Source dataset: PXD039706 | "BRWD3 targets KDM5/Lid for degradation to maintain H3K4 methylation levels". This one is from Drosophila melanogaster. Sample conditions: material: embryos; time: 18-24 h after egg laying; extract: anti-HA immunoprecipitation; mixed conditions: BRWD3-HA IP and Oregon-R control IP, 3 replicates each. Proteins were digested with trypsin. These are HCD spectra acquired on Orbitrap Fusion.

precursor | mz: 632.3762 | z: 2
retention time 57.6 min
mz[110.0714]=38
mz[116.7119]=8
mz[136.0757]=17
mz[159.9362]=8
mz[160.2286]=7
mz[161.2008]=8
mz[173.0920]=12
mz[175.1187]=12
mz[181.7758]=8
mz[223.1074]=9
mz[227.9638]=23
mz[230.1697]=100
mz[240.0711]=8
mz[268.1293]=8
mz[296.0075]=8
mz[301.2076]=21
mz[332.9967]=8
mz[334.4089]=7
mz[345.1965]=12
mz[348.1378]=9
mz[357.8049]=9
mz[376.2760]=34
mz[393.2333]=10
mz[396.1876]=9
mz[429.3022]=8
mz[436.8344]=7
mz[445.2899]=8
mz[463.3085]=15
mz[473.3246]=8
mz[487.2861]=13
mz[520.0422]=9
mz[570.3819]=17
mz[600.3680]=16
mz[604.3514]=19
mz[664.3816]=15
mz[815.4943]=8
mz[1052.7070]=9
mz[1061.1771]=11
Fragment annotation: 376.2760 is y1+ +K[TMT6plex]; 463.3085 is y2+ +S; 664.3816 is y4+ +SN; 301.2076 is b1+ +[TMT6plex]-A; 487.2861 is b2+ +W; 600.3680 is b3+ +I; 230.1697 is intact tag
Peptide: [TMT6plex]-AWISNSK[TMT6plex]
Conf.: probable
Modifications: a TMT 6/10/11-plex tag on the N-terminus and a TMT 6/10/11-plex tag on K7
Formula: C52[13C]8H96N12[15N]2O15
Matched intensity: 38%
Bond coverage: 5 of 6
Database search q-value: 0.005
Precursor neutral mass: 1262.738 Da
Residues the ladder does not order: S4-N5